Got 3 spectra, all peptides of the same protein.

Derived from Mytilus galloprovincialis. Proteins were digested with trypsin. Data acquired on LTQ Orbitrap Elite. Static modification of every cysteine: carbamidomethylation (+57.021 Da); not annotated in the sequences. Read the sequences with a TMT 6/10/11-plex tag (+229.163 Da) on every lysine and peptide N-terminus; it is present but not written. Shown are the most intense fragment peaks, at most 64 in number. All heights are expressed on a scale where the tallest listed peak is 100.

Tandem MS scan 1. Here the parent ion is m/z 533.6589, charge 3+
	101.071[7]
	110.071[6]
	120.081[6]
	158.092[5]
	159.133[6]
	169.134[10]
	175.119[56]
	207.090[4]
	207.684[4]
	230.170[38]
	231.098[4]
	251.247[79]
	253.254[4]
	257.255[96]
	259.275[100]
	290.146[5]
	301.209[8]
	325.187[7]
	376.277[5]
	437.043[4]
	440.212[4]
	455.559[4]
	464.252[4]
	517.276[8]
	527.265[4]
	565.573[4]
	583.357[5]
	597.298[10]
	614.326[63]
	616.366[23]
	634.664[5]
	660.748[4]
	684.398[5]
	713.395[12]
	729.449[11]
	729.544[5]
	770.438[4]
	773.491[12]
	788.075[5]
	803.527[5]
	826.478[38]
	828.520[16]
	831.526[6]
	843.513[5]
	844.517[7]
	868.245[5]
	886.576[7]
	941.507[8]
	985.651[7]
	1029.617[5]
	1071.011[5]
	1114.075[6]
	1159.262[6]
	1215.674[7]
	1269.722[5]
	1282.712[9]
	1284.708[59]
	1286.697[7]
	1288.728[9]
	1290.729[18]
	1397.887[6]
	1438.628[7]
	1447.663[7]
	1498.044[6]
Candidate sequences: {"AKDIVPVQDR": "99%"}
Matched peaks:
| m/z | ion |
|---|---|
| 101.071 | immonium Q |
| 158.092 | y1-NH3 |
| 175.119 | y1 |
| 230.170 | intact tag |
| 290.146 | y2 |
| 301.209 | b1 |
| 325.187 | PVQ internal |
| 440.212 | PVQD internal |
| 517.276 | y4 |
| 597.298 | y5-NH3 |
| 614.326 | y5 |
| 713.395 | y6 |
| 773.491 | b3 |
| 826.478 | y7 |
| 886.576 | b4 |
| 941.507 | y8 |
| 985.651 | b5 |

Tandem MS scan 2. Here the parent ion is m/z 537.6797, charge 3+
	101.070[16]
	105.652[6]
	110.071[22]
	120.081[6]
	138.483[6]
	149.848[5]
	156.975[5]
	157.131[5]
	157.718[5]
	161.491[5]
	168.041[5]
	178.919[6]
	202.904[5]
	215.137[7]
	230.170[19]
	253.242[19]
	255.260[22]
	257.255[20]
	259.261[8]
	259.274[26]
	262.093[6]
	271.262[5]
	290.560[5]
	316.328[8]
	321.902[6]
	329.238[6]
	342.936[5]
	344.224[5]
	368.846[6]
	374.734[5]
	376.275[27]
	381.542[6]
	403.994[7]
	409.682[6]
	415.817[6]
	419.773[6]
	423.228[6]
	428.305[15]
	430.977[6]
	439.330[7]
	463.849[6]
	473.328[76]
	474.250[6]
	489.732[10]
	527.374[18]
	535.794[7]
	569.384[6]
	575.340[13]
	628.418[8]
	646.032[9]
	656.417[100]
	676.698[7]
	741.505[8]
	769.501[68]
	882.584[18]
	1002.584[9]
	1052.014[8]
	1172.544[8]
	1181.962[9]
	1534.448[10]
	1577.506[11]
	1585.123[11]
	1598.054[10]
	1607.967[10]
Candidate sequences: {"VVVELLQQPK": "99%"}
Matched peaks:
| m/z | ion |
|---|---|
| 101.070 | immonium Q |
| 230.170 | intact tag |
| 329.238 | b1 |
| 376.275 | y1 |
| 428.305 | b2 |
| 473.328 | y2 |
| 527.374 | b3 |
| 628.418 | a4 |
| 656.417 | b4 |
| 741.505 | a5 |
| 769.501 | b5 |
| 882.584 | b6 |

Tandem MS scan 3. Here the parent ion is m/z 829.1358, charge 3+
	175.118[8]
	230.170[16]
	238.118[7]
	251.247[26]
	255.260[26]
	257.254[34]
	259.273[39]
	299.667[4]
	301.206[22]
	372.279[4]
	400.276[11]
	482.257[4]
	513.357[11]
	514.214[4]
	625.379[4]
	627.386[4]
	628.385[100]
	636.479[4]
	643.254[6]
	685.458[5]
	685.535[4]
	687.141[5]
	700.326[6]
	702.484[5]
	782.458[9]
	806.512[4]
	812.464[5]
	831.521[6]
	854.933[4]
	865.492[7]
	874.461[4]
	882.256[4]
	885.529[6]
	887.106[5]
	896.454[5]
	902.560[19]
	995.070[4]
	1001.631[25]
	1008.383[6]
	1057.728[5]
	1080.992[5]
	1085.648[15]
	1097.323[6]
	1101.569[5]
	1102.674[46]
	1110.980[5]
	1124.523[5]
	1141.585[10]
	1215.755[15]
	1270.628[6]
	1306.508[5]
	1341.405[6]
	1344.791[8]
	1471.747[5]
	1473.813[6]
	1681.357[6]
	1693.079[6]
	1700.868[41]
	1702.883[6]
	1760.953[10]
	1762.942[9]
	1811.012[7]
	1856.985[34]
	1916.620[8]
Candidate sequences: {"AVLDPGTEEEITVAEAVKR": "99%"}
Matched peaks:
| m/z | ion |
|---|---|
| 175.118 | y1 |
| 230.170 | intact tag |
| 301.206 | b1 |
| 372.279 | a2 |
| 400.276 | b2 |
| 513.357 | b3 |
| 514.214 | PGTEE internal |
| 628.385 | b4 |
| 643.254 | PGTEEE internal |
| 685.458 | y4-NH3 |
| 702.484 | y4 |
| 782.458 | b6 |
| 831.521 | y5 |
| 865.492 | b7-H2O |
| 885.529 | y6-NH3 |
| 902.560 | y6 |
| 1001.631 | y7 |
| 1085.648 | y8-NH3 |
| 1102.674 | y8 |
| 1141.585 | b9 |
| 1215.755 | y9 |
| 1270.628 | b10 |
| 1344.791 | y10 |
| 1760.953 | y14 |

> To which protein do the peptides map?
SH3 domain-containing protein (MGAL_10B073607, A0A8B6HA24).

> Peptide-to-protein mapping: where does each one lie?
AKDIVPVQDR (306-315), VVVELLQQPK (517-526), AVLDPGTEEEITVAEAVKR (747-765).

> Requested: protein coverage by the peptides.
Coverage 4% (39/916 residues).